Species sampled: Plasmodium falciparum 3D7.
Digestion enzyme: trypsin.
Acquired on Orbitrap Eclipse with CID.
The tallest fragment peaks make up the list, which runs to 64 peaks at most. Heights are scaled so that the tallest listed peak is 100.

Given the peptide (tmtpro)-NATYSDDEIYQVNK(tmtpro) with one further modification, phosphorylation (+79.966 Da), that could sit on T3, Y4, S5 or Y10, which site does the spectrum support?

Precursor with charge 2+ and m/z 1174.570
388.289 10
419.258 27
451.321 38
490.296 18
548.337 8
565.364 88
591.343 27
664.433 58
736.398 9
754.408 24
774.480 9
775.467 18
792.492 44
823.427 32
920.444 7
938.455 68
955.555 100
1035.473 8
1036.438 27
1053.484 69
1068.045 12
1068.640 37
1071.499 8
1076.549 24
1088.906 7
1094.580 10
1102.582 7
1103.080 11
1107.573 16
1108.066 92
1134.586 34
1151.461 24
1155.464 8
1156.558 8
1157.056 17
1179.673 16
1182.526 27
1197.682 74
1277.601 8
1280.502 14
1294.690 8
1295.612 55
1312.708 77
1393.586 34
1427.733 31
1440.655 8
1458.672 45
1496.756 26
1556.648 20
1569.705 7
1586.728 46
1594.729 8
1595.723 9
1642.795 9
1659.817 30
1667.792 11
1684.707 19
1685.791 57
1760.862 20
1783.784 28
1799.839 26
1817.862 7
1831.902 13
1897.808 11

The modification sits at S5, so the peptide is (tmtpro)-NATYS(ph)DDEIYQVNK(tmtpro). Judged by b4+ at 754.408 and y10+ at 1594.729, the fit is to S5 and not to Y4. The signal assigned to b3+ at 591.343, b4+ at 754.408 and y10+ at 1594.729 is compatible with S5 and not with T3. The observation of y5+ at 955.555, y7+ at 1197.682 and y8+ at 1312.708 is consistent with S5 and inconsistent with Y10.

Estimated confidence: 99%
Annotation: y1+ (451.321) | y2+ (565.364) | y3+ (664.433) | y4+ (792.492) | y5+ (955.555) | y6+ (1068.640) | y7+ (1197.682) | y8+ (1312.708) | y9+ (1427.733) | y10+ (1594.729) | b1+ (419.258) | b2+ (490.296) | b3+ (591.343) | b4+ (754.408) | b6+ (1036.438) | b7+ (1151.461) | b8+ (1280.502) | b9+ (1393.586) | b10+ (1556.648) | b11+ (1684.707) | b12+ (1783.784) | b13+ (1897.808) | y2-NH3+ (548.337) | y4-H2O+ (774.480) | y4-NH3+ (775.467) | y7-H2O+ (1179.673) | y8-H2O+ (1294.690) | y10-H3PO4+ (1496.756) | y11-H3PO4+ (1659.817) | y12-H3PO4+ (1760.862) | y13-H3PO4+ (1831.902) | b4-H2O+ (736.398) | b5-H3PO4+ (823.427) | b6-H3PO4+ (938.455) | b7-H3PO4+ (1053.484) | b8-H3PO4+ (1182.526) | b9-H3PO4+ (1295.612) | b10-H3PO4+ (1458.672) | b11-H3PO4+ (1586.728) | b12-H3PO4+ (1685.791) | b13-H3PO4+ (1799.839) | y10+ isotope (1595.723)